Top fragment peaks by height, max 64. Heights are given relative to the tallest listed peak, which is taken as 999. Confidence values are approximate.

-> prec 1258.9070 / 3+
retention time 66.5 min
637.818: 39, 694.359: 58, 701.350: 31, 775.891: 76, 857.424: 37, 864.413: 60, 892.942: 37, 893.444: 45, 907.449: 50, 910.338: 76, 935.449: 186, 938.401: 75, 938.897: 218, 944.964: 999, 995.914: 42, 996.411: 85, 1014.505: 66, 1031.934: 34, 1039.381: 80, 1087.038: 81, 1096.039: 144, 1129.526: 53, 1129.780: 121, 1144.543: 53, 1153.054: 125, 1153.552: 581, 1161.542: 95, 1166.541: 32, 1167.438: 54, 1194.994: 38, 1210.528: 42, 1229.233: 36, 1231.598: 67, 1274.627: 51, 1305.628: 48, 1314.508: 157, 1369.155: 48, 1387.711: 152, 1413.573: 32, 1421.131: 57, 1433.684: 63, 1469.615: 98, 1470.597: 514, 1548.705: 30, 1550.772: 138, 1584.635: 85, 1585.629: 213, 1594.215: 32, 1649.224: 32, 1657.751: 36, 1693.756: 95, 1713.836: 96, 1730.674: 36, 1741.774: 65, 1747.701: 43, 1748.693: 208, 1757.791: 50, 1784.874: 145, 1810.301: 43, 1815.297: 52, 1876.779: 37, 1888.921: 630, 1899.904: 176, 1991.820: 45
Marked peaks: 637.818 -> b10++; 694.359 -> b11++; 701.350 -> b5+; 775.891 -> b12++; 857.424 -> b13++; 864.413 -> b6+; 892.942 -> b14++; 893.444 -> b14++ iso1; 907.449 -> a7+; 910.338 -> y7+; 935.449 -> b7+; 938.401 -> y15++; 995.914 -> y16++; 996.411 -> y16++ iso1; 1014.505 -> b16++; 1039.381 -> y8+; 1096.039 -> b17++; 1153.054 -> b18++; 1161.542 -> b9+; 1167.438 -> y9+; 1274.627 -> b10+; 1314.508 -> y10+; 1387.711 -> b11+; 1413.573 -> y11+; 1470.597 -> y12+; 1550.772 -> b12+; 1584.635 -> y13+; 1713.836 -> b13+; 1730.674 -> y14-NH3+; 1747.701 -> y14+; 1784.874 -> b14+; 1899.904 -> b15+
Candidate sequences: {"RHPYFYAPELLYYAN(+0.98)KYNGVFQEC(+57.02)C(+57.02)QAEDK": 0.95}
Mods: deamidation on N15, carbamidomethylation on C24 and carbamidomethylation on C25
Elemental formula: C172H240N42O51S2
Explained intensity: 42%
Bonds covered: 18 of 29
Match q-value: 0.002
Neutral mass: 3773.699 Da

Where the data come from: Sample origin: Homo sapiens. Conditions of this sample: material: recombinant osteopontin in vitro digest; treatment: ADAMTS8 digestion. Proteolysis: trypsin. These are CID spectra acquired on Orbitrap Fusion Lumos.